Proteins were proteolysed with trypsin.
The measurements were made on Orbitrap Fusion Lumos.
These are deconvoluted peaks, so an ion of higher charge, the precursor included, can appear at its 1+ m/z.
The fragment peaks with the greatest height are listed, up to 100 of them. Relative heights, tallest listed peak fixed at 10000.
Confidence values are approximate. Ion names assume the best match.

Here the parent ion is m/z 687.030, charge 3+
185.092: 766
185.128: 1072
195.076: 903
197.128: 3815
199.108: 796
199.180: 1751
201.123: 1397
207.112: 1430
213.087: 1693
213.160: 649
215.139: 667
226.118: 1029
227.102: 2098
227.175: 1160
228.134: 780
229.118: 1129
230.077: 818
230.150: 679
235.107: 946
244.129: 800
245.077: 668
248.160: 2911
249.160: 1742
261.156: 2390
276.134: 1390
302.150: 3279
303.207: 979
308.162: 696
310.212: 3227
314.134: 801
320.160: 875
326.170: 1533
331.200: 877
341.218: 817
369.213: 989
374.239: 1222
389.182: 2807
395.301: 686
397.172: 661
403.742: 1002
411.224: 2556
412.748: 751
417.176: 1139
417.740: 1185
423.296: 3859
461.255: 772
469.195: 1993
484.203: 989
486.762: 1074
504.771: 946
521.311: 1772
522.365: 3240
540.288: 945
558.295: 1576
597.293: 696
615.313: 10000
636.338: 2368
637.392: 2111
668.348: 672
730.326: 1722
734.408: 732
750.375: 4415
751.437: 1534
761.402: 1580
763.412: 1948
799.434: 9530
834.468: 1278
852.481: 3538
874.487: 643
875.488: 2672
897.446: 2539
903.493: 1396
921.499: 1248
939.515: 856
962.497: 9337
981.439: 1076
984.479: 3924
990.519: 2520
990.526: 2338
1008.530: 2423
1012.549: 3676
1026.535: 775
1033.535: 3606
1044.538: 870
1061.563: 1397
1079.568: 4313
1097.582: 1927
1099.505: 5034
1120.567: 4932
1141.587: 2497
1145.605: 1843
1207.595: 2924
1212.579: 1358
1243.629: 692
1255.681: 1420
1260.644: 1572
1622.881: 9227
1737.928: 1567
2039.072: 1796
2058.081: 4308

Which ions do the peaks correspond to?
{"y2 +TK": 248.160, "y3 +Y": 411.224, "y4 +F": 558.295, "y5 +G": 615.313, "y5^2+": 308.162, "y7 +IA": 799.434, "y8 +Y": 962.497, "y9 +A": 1033.535, "y10 +S": 1120.567, "y11 +S": 1207.595, "b2 +PV": 197.128, "b3 +I": 310.212, "b4 +L": 423.296, "b5 +V": 522.365, "b6 +D": 637.392, "b7 +N": 751.437, "b8 +T": 852.481, "b9 +S": 939.515, "b11 +SA": 1097.582, "b12 +Y": 1260.644, "y2-18": 230.150, "b7-17": 734.408, "b8-18": 834.468, "b9-18": 921.499, "b10-18": 1008.530, "b11-18": 1079.568, "b12-17": 1243.629, "a4": 395.301, "internal-IA": 185.128, "internal-IL-28": 199.180, "internal-AY-28": 207.112, "internal-VI": 213.160, "internal-IL": 227.175, "internal-DN": 230.077, "internal-AY": 235.107, "internal-AGF": 276.134}

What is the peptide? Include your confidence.
PVILVDNTSSAYIAGFYTK
Conf.: almost certain

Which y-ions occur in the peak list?
y2, y3, y4, y5, y7, y8, y9, y10 and y11.

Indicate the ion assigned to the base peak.
m/z 615.313 is y5: the last 5 residues (GFYTK), charge 1+.

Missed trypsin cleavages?
None.